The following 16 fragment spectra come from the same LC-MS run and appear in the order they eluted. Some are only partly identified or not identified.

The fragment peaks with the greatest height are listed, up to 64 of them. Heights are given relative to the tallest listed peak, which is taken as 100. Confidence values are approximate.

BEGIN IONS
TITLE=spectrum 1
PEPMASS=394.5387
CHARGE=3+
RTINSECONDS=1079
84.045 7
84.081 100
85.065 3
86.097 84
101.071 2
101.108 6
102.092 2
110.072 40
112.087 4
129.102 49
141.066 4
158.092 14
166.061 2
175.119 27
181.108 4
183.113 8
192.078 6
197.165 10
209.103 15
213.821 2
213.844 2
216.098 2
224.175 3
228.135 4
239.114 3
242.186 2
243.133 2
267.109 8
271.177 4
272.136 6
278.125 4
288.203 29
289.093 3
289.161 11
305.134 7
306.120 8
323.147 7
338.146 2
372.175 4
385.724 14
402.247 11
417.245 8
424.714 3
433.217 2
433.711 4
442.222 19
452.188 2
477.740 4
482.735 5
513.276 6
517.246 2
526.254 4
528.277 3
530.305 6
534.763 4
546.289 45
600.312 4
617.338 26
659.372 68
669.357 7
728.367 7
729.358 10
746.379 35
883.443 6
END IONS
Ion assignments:
84.05 → immonium E-18
86.10 → immonium L/I
101.07 → immonium Q
110.07 → immonium H
112.09 → immonium R-17
158.09 → y1-17
175.12 → y1
181.11 → int AH-28
209.10 → int AH
216.10 → int SQ
228.14 → b2
239.11 → int HE-28
267.11 → int HE
271.18 → a3
272.14 → y2-17
289.16 → y2
323.15 → int NAH
338.15 → int AHE
402.25 → y3
433.22 → y7-18(2+)
433.71 → y7-17(2+)
442.22 → y7(2+)
452.19 → int NAHE
477.74 → y8(2+)
513.28 → y4-17
526.25 → y9-17(2+)
530.31 → y4
534.76 → y9(2+)
600.31 → y5-17
617.34 → y5
728.37 → y6-18
729.36 → y6-17
746.38 → y6
883.44 → y7
Candidates, best first:
1) LNAHESQLNR (0.99)
Modified residues: none; Elemental formula: C48H80N18O17; Observed mass: 1180.594 Da; Order not fixed by the main ion series: none

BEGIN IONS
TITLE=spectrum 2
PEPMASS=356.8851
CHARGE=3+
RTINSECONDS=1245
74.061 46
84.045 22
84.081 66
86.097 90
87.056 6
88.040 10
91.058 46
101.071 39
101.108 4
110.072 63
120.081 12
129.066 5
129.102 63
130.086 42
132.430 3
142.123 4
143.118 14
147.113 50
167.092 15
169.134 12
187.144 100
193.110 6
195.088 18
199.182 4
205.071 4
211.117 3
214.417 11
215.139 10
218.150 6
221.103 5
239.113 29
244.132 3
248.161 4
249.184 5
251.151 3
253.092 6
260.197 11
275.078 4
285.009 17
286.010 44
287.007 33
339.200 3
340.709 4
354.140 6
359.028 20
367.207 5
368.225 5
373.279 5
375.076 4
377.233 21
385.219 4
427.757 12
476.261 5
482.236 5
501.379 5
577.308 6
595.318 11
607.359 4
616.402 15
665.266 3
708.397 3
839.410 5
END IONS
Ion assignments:
74.06 → y1(2+)
84.08 → immonium K-17
86.10 → immonium L/I
88.04 → immonium D
101.11 → immonium K
110.07 → immonium H
129.10 → y1-18
130.09 → y1-17
147.11 → y1
187.14 → y3(2+)
211.12 → int TH-28
215.14 → b2
221.10 → int TH-18
239.11 → int TH
253.09 → int HD
260.20 → y2
354.14 → int THD
368.23 → y6-18(2+)
373.28 → y3
377.23 → y6(2+)
427.76 → y7(2+)
482.24 → int THDK
501.38 → y4
616.40 → y5
Candidates, best first:
1) TLTHDKLLK (0.99)
Modified residues: none; Elemental formula: C48H85N13O14; Observed mass: 1067.633 Da; Order not fixed by the main ion series: T1-L2

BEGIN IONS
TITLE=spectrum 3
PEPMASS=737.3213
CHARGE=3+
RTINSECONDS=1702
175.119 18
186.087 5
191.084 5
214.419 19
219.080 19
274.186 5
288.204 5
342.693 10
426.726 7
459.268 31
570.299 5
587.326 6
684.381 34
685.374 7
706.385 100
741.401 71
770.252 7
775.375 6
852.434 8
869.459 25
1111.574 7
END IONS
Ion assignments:
175.12 → y1
186.09 → int GQ
191.08 → a2
219.08 → b2
274.19 → y2
342.69 → y6(2+)
459.27 → y4
570.30 → y5-17
587.33 → y5
684.38 → y6
741.40 → y7
770.25 → b7
852.43 → y8-17
869.46 → y8
Candidates, best first:
1) M(+15.99)AMSADM(+15.99)AGGSGGGQQGPQGQVR (0.50)
2) M(+15.99)AM(+15.99)SADMAGGSGGGQQGPQGQVR (0.35)
3) MAM(+15.99)SADM(+15.99)AGGSGGGQQGPQGQVR (0.05)
Too few site-determining ions to place the modification firmly.
Observed mass: 2208.942 Da

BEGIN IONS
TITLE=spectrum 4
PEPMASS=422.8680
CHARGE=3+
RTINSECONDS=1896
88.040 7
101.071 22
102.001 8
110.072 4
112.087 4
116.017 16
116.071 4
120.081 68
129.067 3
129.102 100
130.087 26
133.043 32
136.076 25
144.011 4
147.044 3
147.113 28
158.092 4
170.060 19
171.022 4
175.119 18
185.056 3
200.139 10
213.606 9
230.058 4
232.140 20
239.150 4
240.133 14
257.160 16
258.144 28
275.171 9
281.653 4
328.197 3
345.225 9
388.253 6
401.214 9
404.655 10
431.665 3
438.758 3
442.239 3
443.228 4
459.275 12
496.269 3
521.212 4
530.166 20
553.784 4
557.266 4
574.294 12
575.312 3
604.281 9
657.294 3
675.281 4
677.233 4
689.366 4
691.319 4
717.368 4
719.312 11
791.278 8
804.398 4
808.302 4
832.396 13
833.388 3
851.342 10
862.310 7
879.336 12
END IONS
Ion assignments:
88.04 → immonium D
101.07 → immonium Q
112.09 → immonium R-17
120.08 → immonium F
129.10 → y1-18
130.09 → y1-17
133.04 → a1
147.11 → y1
257.16 → y2-18
258.14 → y2-17
275.17 → y2
388.25 → y3
404.66 → b6(2+)
431.67 → b7-17(2+)
438.76 → y7(2+)
496.27 → y8(2+)
530.17 → b4-17
553.78 → y9(2+)
677.23 → b5-17
791.28 → b6-17
808.30 → b6
851.34 → a7
862.31 → b7-17
879.34 → b7
Candidates, best first:
1) C(+57.02)DDRFNALQK (0.99)
Modified residues: carbamidomethylation on C1; Elemental formula: C52H83N17O18S; Observed mass: 1265.582 Da; Order not fixed by the main ion series: R4-N6

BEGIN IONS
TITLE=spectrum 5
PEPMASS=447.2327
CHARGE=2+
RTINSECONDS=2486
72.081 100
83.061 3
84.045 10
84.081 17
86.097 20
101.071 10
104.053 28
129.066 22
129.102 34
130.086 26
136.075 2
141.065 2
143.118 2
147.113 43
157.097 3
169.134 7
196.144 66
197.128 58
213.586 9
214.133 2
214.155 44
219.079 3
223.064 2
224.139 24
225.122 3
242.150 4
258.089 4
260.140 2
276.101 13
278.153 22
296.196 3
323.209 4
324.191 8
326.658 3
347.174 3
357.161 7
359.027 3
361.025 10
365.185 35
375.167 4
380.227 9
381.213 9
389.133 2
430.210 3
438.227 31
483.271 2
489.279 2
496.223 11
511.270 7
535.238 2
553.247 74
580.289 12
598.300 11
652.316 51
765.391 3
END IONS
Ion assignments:
72.08 → immonium V
84.05 → immonium Q-17
84.08 → immonium K-17
86.10 → immonium L/I
101.07 → a1
104.05 → immonium M
129.10 → y1-18
130.09 → y1-17
147.11 → y1
157.10 → int VG
214.16 → a2
219.08 → int MS
224.14 → b2-18
225.12 → b2-17
242.15 → b2
258.09 → int GMS-18
260.14 → y2-18
276.10 → int GMS
278.15 → y2
323.21 → b3-18
324.19 → b3-17
326.66 → y6(2+)
347.17 → y3-18
365.19 → y3
375.17 → int VGMS
380.23 → b4-18
381.21 → b4-17
438.23 → prec-18(2+)
496.22 → y4
511.27 → b5-18
535.24 → y5-18
553.25 → y5
598.30 → b6-18
652.32 → y6
Candidates, best first:
1) QIVGMSMK (0.99)
Modified residues: none; Elemental formula: C37H68N10O11S2; Observed mass: 892.451 Da; Order not fixed by the main ion series: Q1-I2

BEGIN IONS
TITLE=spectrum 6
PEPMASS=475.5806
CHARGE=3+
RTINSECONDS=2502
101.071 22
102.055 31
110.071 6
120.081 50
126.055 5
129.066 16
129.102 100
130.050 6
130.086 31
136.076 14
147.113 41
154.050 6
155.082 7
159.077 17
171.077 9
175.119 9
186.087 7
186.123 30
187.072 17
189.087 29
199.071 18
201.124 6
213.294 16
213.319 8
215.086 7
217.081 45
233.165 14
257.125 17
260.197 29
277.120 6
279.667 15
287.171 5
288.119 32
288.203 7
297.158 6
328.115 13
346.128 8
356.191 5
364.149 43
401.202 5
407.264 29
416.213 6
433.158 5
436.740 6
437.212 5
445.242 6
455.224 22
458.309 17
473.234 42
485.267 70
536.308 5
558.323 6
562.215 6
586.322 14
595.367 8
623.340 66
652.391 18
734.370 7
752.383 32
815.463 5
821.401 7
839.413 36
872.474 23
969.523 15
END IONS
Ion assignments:
102.06 → immonium E
120.08 → immonium F
129.10 → y1-18
130.09 → y1-17
147.11 → y1
186.12 → b2
260.20 → y2
287.17 → b3
288.12 → int TGE
328.12 → int ESE-18
346.13 → int ESE
364.15 → int SEF
401.20 → int TGEI
407.26 → y3
416.21 → int KTGE
433.16 → int SESE
445.24 → a5
455.22 → b5-18
473.23 → b5
536.31 → y4
558.32 → a6
586.32 → b6
623.34 → y5
734.37 → y6-18
752.38 → y6
821.40 → y7-18
839.41 → y7
Candidates, best first:
1) GKTGEISESEFIK (0.99)
Modified residues: none; Elemental formula: C62H101N15O23; Observed mass: 1423.720 Da; Order not fixed by the main ion series: G1-K2, G4-E5
Further peaks fit a co-eluting peptide: AGQVVPGYGHAVLR [z=3] - b2 129.07, y1 175.12, b3 257.13, y2 288.20, b4 356.19, y4 458.31, y5 595.37, y6 652.39, y8 872.47, y9 969.52

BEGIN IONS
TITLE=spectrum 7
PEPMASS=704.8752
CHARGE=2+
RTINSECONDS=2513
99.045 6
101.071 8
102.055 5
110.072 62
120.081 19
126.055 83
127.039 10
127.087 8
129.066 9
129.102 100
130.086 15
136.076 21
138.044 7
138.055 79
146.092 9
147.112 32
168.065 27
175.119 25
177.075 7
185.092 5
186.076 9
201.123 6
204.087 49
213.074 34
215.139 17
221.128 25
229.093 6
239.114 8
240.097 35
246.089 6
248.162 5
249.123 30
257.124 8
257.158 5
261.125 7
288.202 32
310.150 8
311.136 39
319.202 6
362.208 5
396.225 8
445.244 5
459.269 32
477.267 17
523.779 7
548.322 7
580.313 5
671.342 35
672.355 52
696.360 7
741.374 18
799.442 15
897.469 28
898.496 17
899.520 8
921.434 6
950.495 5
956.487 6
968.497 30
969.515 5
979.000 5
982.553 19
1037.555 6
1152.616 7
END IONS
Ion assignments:
101.07 → a1
129.10 → y1-18
130.09 → y1-17
136.08 → immonium Y
147.11 → y1
239.11 → b2-18
240.10 → b2-17
248.16 → y2
257.12 → b2
310.15 → b3-18
311.14 → b3-17
319.20 → y3
477.27 → y5
696.36 → prec-17(2+)
741.37 → y7
897.47 → y9
950.50 → y10-18
968.50 → y10
1152.62 → y12
Candidates, best first:
1) QQAIAGVTYGTATK (0.99)
Modified residues: none; Elemental formula: C61H101N17O21; Observed mass: 1407.736 Da; Order not fixed by the main ion series: A3-I4, G6-V7, T8-Y9, G10-T11

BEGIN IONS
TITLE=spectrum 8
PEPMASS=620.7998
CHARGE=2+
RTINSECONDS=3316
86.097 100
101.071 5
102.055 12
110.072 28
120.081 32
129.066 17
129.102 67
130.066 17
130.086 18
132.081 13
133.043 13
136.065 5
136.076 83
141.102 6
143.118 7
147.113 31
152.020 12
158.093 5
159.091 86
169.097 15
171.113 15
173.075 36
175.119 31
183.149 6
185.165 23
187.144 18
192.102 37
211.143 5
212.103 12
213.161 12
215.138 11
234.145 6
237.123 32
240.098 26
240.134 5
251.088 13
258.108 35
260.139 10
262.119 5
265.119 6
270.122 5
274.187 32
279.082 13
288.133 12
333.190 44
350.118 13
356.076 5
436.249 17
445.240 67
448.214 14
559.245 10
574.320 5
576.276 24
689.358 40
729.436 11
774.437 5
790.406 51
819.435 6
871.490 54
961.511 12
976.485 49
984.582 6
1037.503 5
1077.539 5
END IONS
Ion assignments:
86.10 → immonium L/I
101.07 → immonium Q
136.08 → immonium Y
158.09 → y1-17
159.09 → immonium W
175.12 → y1
187.14 → int TL-28
215.14 → int TL
237.12 → a2
260.14 → int TW-28
265.12 → b2
270.12 → int TW-18
288.13 → int TW
333.19 → y3
448.21 → y4
559.25 → y5-17
576.28 → y5
689.36 → y6
790.41 → y7
976.49 → y8
1077.54 → y9
Candidates, best first:
1) YTWTLQDGTR (0.99)
Modified residues: none; Elemental formula: C55H81N15O18; Observed mass: 1239.585 Da; Order not fixed by the main ion series: G8-T9

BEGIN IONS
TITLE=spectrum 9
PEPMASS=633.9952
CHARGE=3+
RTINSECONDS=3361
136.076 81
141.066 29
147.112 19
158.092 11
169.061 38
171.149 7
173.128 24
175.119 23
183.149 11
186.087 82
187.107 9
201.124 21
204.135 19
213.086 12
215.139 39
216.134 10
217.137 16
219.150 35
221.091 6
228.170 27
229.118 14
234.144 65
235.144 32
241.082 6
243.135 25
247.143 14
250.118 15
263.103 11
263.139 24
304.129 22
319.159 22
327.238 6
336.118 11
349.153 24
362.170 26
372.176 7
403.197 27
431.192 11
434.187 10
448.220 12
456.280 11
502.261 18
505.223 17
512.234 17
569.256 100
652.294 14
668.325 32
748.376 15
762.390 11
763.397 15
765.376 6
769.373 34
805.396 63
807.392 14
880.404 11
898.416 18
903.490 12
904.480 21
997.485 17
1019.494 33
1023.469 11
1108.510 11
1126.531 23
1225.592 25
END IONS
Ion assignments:
136.08 → immonium Y
147.11 → y1
158.09 → a2
169.06 → b2-17
173.13 → int TV-28
186.09 → b2
201.12 → int TV
216.13 → y2-18
221.09 → int GY
228.17 → int VK
229.12 → int VE
234.14 → y2
235.14 → int YV-28
263.14 → int YV
327.24 → int VVK
336.12 → int GYD
349.15 → b3
431.19 → b4-17
448.22 → b4
456.28 → int VKVE
512.23 → y4
569.26 → y5
668.33 → y6
769.37 → y7
880.40 → y8-18
898.42 → y8
903.49 → b8
997.49 → y9
1108.51 → y10-18
1126.53 → y10
1225.59 → y11
Candidates, best first:
1) ANYVVKVEVETVGYDSK (0.99)
Modified residues: none; Elemental formula: C85H134N20O29; Observed mass: 1898.964 Da; Order not fixed by the main ion series: A1-N2, V5-K6, Y14-D15

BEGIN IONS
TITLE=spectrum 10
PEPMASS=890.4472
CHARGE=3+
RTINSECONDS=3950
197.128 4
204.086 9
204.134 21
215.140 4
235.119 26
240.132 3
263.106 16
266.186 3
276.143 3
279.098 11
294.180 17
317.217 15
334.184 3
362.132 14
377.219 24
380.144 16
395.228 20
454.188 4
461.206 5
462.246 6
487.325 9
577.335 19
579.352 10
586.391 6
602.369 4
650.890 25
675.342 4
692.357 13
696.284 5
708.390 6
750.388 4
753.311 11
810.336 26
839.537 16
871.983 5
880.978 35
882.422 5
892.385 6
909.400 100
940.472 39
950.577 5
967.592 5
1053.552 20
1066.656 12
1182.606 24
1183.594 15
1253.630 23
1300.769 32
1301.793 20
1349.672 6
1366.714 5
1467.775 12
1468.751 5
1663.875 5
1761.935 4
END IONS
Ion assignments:
197.13 → int VP
215.14 → int TL
276.14 → b3-18
294.18 → int VPP
395.23 → int PPVT
454.19 → b4
577.34 → y6
579.35 → int PPVTLA
675.34 → y7-17
692.36 → y7
696.28 → b7
753.31 → b8
810.34 → b9
871.98 → y17-18(2+)
880.98 → y17(2+)
892.39 → b10-17
909.40 → b10
940.47 → y9
1053.55 → y10
1182.61 → y11
1253.63 → y12
1349.67 → y13-17
1366.71 → y13
1467.78 → y14
1663.88 → y16
Candidates, best first:
1) GVHC(+57.02)NGAGGVPPVTLAEITFDAGSSKK (0.99)
Modified residues: carbamidomethylation on C4; Elemental formula: C115H185N33O38S; Observed mass: 2668.320 Da; Order not fixed by the main ion series: G1-C4, N5-A7, P12-V13, T19-F20, A22-K27
Further peaks fit a co-eluting peptide: YDTVPHVQPGVVGILGK [z=2] - y2 204.13, b2 279.10, y3 317.22, b3 380.14, y5 487.33, y6 586.39, y9 839.54, y10 967.59, y11 1066.66, y13 1300.77

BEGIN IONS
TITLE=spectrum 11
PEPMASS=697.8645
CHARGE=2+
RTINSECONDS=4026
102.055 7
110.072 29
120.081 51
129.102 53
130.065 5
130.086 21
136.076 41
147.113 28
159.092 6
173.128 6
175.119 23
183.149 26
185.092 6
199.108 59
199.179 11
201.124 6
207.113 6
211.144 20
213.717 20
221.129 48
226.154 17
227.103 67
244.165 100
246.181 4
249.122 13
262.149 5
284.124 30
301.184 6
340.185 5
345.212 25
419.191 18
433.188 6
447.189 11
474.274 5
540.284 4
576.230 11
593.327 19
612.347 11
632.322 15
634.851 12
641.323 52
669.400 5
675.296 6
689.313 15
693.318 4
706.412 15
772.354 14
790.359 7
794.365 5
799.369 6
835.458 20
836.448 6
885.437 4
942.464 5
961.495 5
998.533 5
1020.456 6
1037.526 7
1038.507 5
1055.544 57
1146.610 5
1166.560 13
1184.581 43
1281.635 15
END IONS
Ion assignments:
102.06 → immonium E
120.08 → immonium F
129.10 → y1-18
130.09 → y1-17
136.08 → immonium Y
147.11 → y1
183.15 → a2
199.11 → int TP
211.14 → b2
221.13 → int TF-28
226.15 → y2-18
227.10 → int PE
244.17 → y2
249.12 → int TF
284.12 → int PEG
340.19 → b3
345.21 → y3
447.19 → int PEGY
474.27 → y4-18
576.23 → int PEGYE
593.33 → y5
632.32 → y11-18(2+)
641.32 → y11(2+)
689.31 → b6
706.41 → y6
835.46 → y7
885.44 → b8-18
1037.53 → y9-18
1038.51 → y9-17
1055.54 → y9
1184.58 → y10
1281.64 → y11
Candidates, best first:
1) IPEGYELTFTPK (0.99)
Modified residues: none; Elemental formula: C66H99N13O20; Observed mass: 1393.714 Da; Order not fixed by the main ion series: G4-Y5, T8-F9

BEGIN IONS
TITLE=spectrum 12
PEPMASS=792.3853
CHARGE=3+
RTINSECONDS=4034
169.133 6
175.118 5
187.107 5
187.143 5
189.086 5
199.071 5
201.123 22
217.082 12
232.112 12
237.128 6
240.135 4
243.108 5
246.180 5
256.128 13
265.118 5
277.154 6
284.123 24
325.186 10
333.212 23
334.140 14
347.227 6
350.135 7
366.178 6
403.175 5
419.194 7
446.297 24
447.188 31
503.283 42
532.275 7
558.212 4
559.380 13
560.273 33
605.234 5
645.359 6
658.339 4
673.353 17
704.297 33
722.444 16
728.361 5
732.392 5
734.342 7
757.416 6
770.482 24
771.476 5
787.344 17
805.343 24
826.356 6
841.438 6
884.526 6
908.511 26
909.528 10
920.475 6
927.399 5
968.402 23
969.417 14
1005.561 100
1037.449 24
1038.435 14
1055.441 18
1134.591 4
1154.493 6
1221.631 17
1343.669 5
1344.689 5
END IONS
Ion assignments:
187.11 → int SV
189.09 → int SE-28
199.07 → int SE-18
201.12 → int VT
217.08 → int SE
246.18 → y2
265.12 → int TY
277.15 → int YL
284.12 → b3-17
333.21 → y3
350.14 → int GEY
403.18 → b8(2+)
446.30 → y4
447.19 → int PGEY
503.28 → y9(2+)
559.38 → y5
560.27 → int PGEYL
605.23 → b6
673.35 → int PGEYLI
704.30 → b7
722.44 → y6
787.34 → b8-18
805.34 → b8
908.51 → y8
968.40 → b9
1005.56 → y9
1037.45 → b10-18
1038.44 → b10-17
1055.44 → b10
1134.59 → y10
1154.49 → b11
1221.63 → y11
Candidates, best first:
1) KDGSC(+57.02)GVTYSVSEPGEYLISVK (0.99)
Modified residues: carbamidomethylation on C5; Elemental formula: C103H163N25O37S; Observed mass: 2374.134 Da; Order not fixed by the main ion series: K1-G6, G15-E16, V21-K22

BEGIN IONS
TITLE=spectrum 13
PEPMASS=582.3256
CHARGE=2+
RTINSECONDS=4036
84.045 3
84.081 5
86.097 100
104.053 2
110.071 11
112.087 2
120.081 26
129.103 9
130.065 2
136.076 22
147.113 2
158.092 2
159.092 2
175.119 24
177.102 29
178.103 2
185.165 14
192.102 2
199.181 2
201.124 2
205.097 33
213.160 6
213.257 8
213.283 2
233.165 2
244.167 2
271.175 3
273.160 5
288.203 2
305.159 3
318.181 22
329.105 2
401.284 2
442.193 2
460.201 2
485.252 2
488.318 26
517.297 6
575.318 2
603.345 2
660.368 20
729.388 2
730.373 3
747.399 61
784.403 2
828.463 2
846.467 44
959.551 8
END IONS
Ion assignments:
86.10 → immonium L/I
112.09 → immonium R-17
120.08 → immonium F
158.09 → y1-17
175.12 → y1
177.10 → a2
185.17 → int IV-28
201.12 → int SI
205.10 → b2
213.16 → int IV
271.18 → y2-17
288.20 → y2
318.18 → b3
401.28 → y3
488.32 → y4
603.35 → y5
660.37 → y6
729.39 → y7-18
730.37 → y7-17
747.40 → y7
828.46 → y8-18
846.47 → y8
959.55 → y9
Candidates, best first:
1) GFIVSGDSIIR (0.99)
Modified residues: none; Elemental formula: C52H86N14O16; Observed mass: 1162.637 Da; Order not fixed by the main ion series: G1-F2

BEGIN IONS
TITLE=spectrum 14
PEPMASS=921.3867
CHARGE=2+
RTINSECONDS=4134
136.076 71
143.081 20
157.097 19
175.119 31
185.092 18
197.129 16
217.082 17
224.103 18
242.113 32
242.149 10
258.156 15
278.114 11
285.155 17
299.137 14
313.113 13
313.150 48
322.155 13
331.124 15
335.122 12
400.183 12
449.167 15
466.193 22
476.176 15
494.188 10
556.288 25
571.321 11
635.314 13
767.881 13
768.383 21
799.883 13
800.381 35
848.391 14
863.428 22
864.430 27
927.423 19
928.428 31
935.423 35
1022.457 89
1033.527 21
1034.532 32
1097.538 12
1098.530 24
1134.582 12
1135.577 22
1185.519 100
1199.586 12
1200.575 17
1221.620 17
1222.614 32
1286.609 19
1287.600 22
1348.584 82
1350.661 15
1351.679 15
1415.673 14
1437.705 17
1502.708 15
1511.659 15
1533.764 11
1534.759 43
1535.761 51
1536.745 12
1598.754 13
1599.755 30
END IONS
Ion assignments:
136.08 → immonium Y
175.12 → y1
217.08 → b2
278.11 → int GGY
313.11 → b4-18
331.12 → b4
466.19 → a5
476.18 → b5-18
494.19 → b5
556.29 → y4
848.39 → y6
935.42 → y7
1022.46 → y8
1185.52 → y9
1348.58 → y10
1511.66 → y11
Candidates, best first:
1) TDGGYYYSSYEFYAR (0.99)
Modified residues: none; Elemental formula: C86H108N18O28; Observed mass: 1840.759 Da; Order not fixed by the main ion series: T1-D2, Y10-E11, F12-A14

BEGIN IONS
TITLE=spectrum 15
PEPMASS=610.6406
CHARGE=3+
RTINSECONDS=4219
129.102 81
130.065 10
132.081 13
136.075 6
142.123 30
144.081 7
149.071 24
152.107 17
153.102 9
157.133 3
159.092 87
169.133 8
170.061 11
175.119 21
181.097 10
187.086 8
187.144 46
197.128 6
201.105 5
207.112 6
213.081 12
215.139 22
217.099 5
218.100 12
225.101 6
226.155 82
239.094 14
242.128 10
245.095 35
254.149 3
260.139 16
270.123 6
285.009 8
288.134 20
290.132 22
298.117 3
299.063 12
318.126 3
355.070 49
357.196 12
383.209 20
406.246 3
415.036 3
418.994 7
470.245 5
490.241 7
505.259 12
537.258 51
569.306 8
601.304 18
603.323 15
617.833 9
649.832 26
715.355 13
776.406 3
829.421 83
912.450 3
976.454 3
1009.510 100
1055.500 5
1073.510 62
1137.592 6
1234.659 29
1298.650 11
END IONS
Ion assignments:
159.09 → immonium W
175.12 → y1
187.14 → a2
197.13 → b2-18
215.14 → b2
357.20 → int MPK
383.21 → b3-18
470.25 → int PKPM(+15.99)
490.24 → y3
505.26 → y8-64(2+)
537.26 → y8(2+)
569.31 → y9-64(2+)
601.30 → y9(2+)
603.32 → y4
617.83 → y10-64(2+)
649.83 → y10(2+)
715.36 → y11(2+)
829.42 → y6
976.45 → y7
1009.51 → y8-64
1055.50 → y8-18
1073.51 → y8
1234.66 → y10-64
1298.65 → y10
Candidates, best first:
1) LTWMPKPM(+15.99)PELWER (0.99)
Modified residues: oxidation on M8; Elemental formula: C85H128N20O21S2; Observed mass: 1828.900 Da; Order not fixed by the main ion series: L1-T2, P9-E10, W12-E13

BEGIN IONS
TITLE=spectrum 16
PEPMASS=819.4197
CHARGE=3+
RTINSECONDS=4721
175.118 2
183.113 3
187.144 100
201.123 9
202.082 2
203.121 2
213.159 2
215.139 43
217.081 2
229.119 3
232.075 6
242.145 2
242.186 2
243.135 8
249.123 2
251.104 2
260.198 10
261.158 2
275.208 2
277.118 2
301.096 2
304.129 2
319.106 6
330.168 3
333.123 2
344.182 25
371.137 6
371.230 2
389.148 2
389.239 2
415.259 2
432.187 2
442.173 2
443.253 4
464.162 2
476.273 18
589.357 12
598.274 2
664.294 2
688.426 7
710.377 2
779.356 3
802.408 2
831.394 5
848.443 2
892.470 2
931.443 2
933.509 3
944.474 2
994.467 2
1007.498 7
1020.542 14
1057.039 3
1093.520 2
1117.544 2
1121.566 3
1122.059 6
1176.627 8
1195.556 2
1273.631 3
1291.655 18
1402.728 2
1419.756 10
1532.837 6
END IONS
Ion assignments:
183.11 → int IS-18
187.14 → a2
201.12 → int IS
202.08 → int SN
213.16 → int VI
215.14 → b2
217.08 → int SE
229.12 → int EV
232.08 → int C(+57.02)A
242.19 → y2-18
243.14 → int LE
251.10 → int SY
260.20 → y2
301.10 → int C(+57.02)AS-18
319.11 → int C(+57.02)AS
330.17 → int ISE
333.12 → int SNM
344.18 → b3
371.14 → int EVC(+57.02)-18
371.23 → y3-18
389.15 → int EVC(+57.02)
389.24 → y3
415.26 → a4
443.25 → b4
476.27 → y4
589.36 → y5
688.43 → y6
710.38 → y13(2+)
933.51 → y8
1007.50 → y18(2+)
1020.54 → y9
1057.04 → y19(2+)
1121.57 → y20(2+)
1122.06 → y20(2+) iso1
1176.63 → y11
1291.66 → y12
1402.73 → y13-17
1419.76 → y13
1532.84 → y14
Candidates, best first:
1) TLEVC(+57.02)ASYLKDGVSNMVISEIK (0.99)
Modified residues: carbamidomethylation on C5; Elemental formula: C106H178N26O36S2; Observed mass: 2455.237 Da; Order not fixed by the main ion series: T1-L2, C5-Y8, G12-V13, N15-M16, I21-K22

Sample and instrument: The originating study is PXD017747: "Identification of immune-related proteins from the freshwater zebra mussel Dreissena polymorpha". Sample source (organism): Dreissena polymorpha. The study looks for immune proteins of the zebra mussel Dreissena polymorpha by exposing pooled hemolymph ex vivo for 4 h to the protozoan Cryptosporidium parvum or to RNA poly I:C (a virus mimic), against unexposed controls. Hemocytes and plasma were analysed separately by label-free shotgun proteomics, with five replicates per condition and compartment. Enzymatic digestion was performed using trypsin. Acquisition instrument: Q Exactive HF.